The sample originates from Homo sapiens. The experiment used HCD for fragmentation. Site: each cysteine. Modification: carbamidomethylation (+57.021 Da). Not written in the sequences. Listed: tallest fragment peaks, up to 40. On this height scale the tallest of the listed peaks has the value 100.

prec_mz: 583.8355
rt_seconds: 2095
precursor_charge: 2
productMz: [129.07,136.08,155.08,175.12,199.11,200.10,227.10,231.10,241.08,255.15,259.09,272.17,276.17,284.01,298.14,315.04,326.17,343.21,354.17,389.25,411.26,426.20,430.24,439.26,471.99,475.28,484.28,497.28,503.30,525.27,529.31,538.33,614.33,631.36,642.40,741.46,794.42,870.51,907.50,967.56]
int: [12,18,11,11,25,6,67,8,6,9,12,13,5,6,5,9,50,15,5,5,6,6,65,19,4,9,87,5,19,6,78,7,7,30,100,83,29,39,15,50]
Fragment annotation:
  129.07 b(2)
  175.12 y(1)
  199.11 internal PE-CO
  200.10 b(3)
  227.10 internal PE
  255.15 y(2)-NH3
  272.17 y(2)
  298.14 internal APE
  326.17 internal PEV
  343.21 y(3)
  426.20 b(5)
  430.24 y(4)
  439.26 internal PEVL
  475.28 y(9)-H2O++
  484.28 y(9)++
  497.28 a(6)
  525.27 b(6)
  529.31 y(5)
  538.33 internal PEVLV
  642.40 y(6)
  741.46 y(7)
  870.51 y(8)
  967.56 y(9)
Likeliest peptide: AGAPEVLVSAPR 99%
Modified residues: none; Calculated monoisotopic mass: 1165.6455 Da; Share of listed intensity explained: 80%; Cleavages seen: 10 of 11; Protein match: Protein O-glucosyltransferase 3 (POGLUT3, Q7Z4H8); Location: 20-31; Organism: Homo sapiens; Precursor neutral mass: 1165.656 Da; Stretches of unproven order: A1-G2